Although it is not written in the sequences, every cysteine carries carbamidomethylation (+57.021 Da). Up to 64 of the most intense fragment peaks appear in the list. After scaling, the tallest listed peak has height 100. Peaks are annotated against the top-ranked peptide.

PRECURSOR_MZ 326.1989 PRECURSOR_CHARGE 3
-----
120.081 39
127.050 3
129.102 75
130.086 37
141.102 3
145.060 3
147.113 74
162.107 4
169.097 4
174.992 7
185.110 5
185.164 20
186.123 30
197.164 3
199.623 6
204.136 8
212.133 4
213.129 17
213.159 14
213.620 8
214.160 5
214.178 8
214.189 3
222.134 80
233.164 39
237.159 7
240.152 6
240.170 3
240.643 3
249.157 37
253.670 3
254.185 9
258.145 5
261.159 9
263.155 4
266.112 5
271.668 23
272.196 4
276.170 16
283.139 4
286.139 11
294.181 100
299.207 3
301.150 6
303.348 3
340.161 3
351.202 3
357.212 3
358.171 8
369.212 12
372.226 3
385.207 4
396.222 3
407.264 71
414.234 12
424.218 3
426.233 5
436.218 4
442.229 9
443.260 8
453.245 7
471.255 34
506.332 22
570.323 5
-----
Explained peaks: y2 at 294.181 | y1-18 at 129.102 | y1 at 147.113 | y3 at 407.264 | imm F at 120.081 | int. LF-28 at 233.164 | y1-17 at 130.086 | b5 at 471.255 | b2 at 186.123 | y4 at 506.332 | int. LV-28 at 185.164 | y2-18 at 276.170 | int. LV at 213.159 | int. KN(deam)GL at 414.234 | int. N(deam)GL at 286.139 | int. LF at 261.159 | y3(2+) at 204.136 | b4 at 358.171 | a5 at 443.260 | b5-18 at 453.245 | b3 at 301.150 | int. LV isotope at 214.160 | b6 at 570.323 | b2-17 at 169.097 | int. N(deam)GLV at 385.207 | b3-18 at 283.139 | b4-18 at 340.161 | y4(2+) at 253.670
Proposed sequence: GKN(deam)GLVLFK (confidence 0.99)
Modifications: deamidation on N3
Elemental formula: C46H77N11O12
Calculated monoisotopic mass: 975.5753 Da
Cleavages seen: 7 of 8
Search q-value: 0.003
Order not fixed by the main ion series: G1-K2

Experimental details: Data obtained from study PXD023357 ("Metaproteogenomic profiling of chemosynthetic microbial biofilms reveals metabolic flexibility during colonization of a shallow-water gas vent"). The sample: organism: microbial mat metagenome (Epsilon- and Gammaproteobacteria); material: filamentous microbial biofilm; setting: shallow-water marine gas vent, about 3 m depth; extract: total protein, Laemmli buffer and urea, in-gel trypsin digest; method: label-free nanoLC-MS/MS, C18, Q Exactive HF, data-dependent acquisition. Protease: trypsin.